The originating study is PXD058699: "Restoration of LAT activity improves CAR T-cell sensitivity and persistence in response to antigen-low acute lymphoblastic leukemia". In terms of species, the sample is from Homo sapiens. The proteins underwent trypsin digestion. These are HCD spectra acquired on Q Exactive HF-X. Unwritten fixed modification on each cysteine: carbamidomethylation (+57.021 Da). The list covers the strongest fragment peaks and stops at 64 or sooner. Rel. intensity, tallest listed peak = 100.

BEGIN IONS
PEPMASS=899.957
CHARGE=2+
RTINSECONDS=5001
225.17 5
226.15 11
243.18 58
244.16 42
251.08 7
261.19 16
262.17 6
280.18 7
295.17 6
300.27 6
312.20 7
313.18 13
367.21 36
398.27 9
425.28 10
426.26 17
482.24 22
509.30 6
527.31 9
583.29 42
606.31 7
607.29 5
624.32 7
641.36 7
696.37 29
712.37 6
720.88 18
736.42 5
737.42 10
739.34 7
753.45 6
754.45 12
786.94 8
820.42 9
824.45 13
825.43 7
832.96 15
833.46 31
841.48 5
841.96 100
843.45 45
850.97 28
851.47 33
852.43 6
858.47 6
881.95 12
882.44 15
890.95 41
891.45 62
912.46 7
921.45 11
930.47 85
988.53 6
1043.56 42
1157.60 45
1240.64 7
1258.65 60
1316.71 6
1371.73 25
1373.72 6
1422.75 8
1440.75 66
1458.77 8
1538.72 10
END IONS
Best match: QK(+4.03)S(+79.97)LTNLSFLTDSEK(+4.03)
Confidence: confident, 99%
Modifications: a SILAC label on K2, phosphorylation on S3 and a SILAC label on K15
Backbone bonds with an ion: 12 of 14
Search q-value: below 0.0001
From protein: Neuron navigator 1 (NAV1, Q8NEY1)
Protein's organism: Homo sapiens
Observed mass: 1797.899 Da
Order not fixed by the main ion series: Q1-K2, E14-K15
Peak identities: 930.47 is y8, 1440.75 is y13-H3PO4, 891.45 is p-NH3^2+, 1258.65 is y11, 243.18 is b2-H2O, 843.45 is y7, 1157.60 is y10, 583.29 is y5, 1043.56 is y9, 244.16 is b2-NH3, 890.95 is p-H2O^2+, 367.21 is y3, 851.47 is p-H3PO4^2+ 13C, 696.37 is y6, 850.97 is p-H3PO4^2+, 1371.73 is y12, 482.24 is y4, 720.88 is y13-H3PO4^2+, 261.19 is b2, 1538.72 is y13, 786.94 is y14-H3PO4^2+, 825.43 is y7-H2O, 1240.64 is y11-H2O, 280.18 is y2, 912.46 is y8-H2O, 739.34 is b6-NH3, 262.17 is y2-H2O